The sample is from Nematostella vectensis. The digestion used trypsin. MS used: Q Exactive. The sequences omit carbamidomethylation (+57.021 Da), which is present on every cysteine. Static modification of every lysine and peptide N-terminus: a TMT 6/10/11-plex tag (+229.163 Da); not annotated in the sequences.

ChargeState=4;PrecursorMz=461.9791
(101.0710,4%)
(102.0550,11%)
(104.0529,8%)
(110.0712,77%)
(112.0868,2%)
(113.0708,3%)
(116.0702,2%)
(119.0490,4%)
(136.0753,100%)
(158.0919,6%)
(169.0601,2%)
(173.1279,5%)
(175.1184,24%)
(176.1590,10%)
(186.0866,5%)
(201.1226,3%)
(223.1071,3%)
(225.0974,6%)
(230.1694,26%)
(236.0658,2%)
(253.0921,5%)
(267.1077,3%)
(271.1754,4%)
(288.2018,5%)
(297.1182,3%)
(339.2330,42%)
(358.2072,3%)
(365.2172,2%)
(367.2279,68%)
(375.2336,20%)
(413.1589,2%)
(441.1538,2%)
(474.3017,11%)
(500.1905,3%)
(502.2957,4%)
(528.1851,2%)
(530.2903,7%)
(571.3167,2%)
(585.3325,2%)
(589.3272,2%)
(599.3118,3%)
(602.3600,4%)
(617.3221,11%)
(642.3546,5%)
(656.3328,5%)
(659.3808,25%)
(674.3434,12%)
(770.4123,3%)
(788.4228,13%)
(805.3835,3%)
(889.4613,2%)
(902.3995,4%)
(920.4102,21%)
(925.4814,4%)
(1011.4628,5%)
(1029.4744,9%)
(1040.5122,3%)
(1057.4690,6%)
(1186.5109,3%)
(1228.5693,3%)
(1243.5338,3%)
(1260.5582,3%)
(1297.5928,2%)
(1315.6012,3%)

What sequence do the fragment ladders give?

In neutral form, the 4+ precursor at m/z 461.9791 has a mass of 1843.887 Da.

Stepping through the y ions from the C-terminus, beginning from water plus a proton (19.018):
y1 175.1184: +156.1006 = R
y2 288.2018: +113.0834 = L/I
y3 375.2336: +87.0318 = S
y4 474.3017: +99.0681 = V
y5 602.3600: +128.0583 = Q
y6 659.3808: +57.0208 = G
y7 788.4228: +129.0420 = E
y8 925.4814: +137.0586 = H
y9 1040.5122: +115.0308 = D
y11 1228.5693: +188.0571 = possibly G + M
y12 1315.6012: +87.0319 = S
Spacing between the final y ion and MH+: 529.29 = possibly H + Y, or N + W, after taking off the terminal +229.16

Series: b; read from: N-terminus; start: a proton (1.007):
b1 367.2279: +366.2206 = H with the terminal +229.16
b2 530.2903: +163.0624 = Y
b3 617.3221: +87.0318 = S
b4 674.3434: +57.0213 = G
b5 805.3835: +131.0401 = M
b6 920.4102: +115.0267 = D
b7 1057.4690: +137.0588 = H
b8 1186.5109: +129.0419 = E
b9 1243.5338: +57.0229 = G

We match the spectrum to HYSGMDHEGQVSLR, calculated mass 1843.884 Da. The mass differences alone cannot distinguish L from I.

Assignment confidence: confident
Peak identities: 101.0710 (imm. Q), 102.0550 (imm. E), 104.0529 (imm. M), 110.0712 (imm. H), 112.0868 (imm. R-NH3), 136.0753 (imm. Y), 158.0919 (y1-NH3), 173.1279 (int SL-CO), 175.1184 (y1), 186.0866 (int GQ), 201.1226 (int SL), 225.0974 (int DH-CO), 230.1694 (intact tag), 253.0921 (int DH), 267.1077 (int HE), 271.1754 (y2-NH3), 288.2018 (y2), 339.2330 (a1), 358.2072 (y3-NH3), 367.2279 (b1), 375.2336 (y3), 441.1538 (int GMDH), 474.3017 (y4), 502.2957 (a2), 530.2903 (b2), 585.3325 (y5-NH3), 589.3272 (a3), 599.3118 (b3-H2O), 602.3600 (y5), 617.3221 (b3), 642.3546 (y6-NH3), 656.3328 (b4-H2O), 659.3808 (y6), 674.3434 (b4), 770.4123 (y7-H2O), 788.4228 (y7), 805.3835 (b5), 902.3995 (b6-H2O), 920.4102 (b6), 925.4814 (y8), 1029.4744 (a7), 1040.5122 (y9), 1057.4690 (b7), 1186.5109 (b8), 1228.5693 (y11), 1243.5338 (b9), 1297.5928 (y12-H2O), 1315.6012 (y12)